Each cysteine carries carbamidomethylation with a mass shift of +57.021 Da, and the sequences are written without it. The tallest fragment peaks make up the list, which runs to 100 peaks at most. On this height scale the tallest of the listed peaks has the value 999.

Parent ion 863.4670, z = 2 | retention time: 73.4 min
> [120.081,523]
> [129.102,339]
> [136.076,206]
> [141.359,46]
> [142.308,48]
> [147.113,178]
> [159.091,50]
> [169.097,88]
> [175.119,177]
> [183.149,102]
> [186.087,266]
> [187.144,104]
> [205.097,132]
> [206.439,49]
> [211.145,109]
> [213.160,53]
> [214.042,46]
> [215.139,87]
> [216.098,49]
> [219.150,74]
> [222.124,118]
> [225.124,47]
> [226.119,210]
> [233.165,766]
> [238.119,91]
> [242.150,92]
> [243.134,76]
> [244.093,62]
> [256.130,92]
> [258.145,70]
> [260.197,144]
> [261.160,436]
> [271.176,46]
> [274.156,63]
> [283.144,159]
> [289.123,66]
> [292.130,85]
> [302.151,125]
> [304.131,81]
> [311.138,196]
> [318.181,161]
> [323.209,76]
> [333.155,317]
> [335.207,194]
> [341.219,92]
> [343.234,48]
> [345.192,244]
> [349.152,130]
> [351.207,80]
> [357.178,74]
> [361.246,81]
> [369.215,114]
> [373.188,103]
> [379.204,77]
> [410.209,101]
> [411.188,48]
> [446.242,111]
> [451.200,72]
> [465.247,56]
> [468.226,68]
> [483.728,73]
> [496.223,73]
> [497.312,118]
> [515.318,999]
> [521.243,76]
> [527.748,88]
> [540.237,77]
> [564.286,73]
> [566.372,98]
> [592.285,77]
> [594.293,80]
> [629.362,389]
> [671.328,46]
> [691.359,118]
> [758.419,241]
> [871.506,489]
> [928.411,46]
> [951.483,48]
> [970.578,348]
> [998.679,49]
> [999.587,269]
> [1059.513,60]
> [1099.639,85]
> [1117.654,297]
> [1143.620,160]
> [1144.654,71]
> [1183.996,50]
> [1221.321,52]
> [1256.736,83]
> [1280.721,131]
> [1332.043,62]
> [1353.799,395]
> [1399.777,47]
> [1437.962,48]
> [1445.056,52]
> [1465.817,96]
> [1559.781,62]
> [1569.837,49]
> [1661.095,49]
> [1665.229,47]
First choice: LFGQYFVLENPGTIK
Match confidence: very strong
PTMs: none
Calculated mass: 1724.9138 Da
Explained intensity: 40%
From protein: Mitochondrial amidoxime-reducing component 1 (MTARC1, Q5VT66)
Protein positions: 313-327
Taxon: Homo sapiens
Residues the ladder does not order: L1-F2, Y5-E9, P11-G12
Fragment matches: 515.318 -> y_5; 233.165 -> a_2; 120.081 -> imm. F; 261.160 -> b_2; 629.362 -> y_6; 129.102 -> y_1-18; 333.155 -> internal FGQ; 136.076 -> imm. Y; 147.113 -> y_1; 318.181 -> b_3; 260.197 -> y_2; 349.152 -> internal GQY; 497.312 -> y_5-18; 369.215 -> internal PGTI; 446.242 -> b_4; 410.209 -> internal YFV; 256.130 -> internal PGT; 238.119 -> internal PGT-18; 361.246 -> y_3; 592.285 -> b_5-17; 357.178 -> internal LEN; 496.223 -> internal FGQY; 343.234 -> y_3-18

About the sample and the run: organism=Homo sapiens. The sample: clinical group: histologically normal; time: fetal; material: gut; extract: basic reversed-phase peptide fractionation; method: basic reversed-phase fractionation, LTQ Orbitrap Elite; fraction: 03. Fragmented using HCD.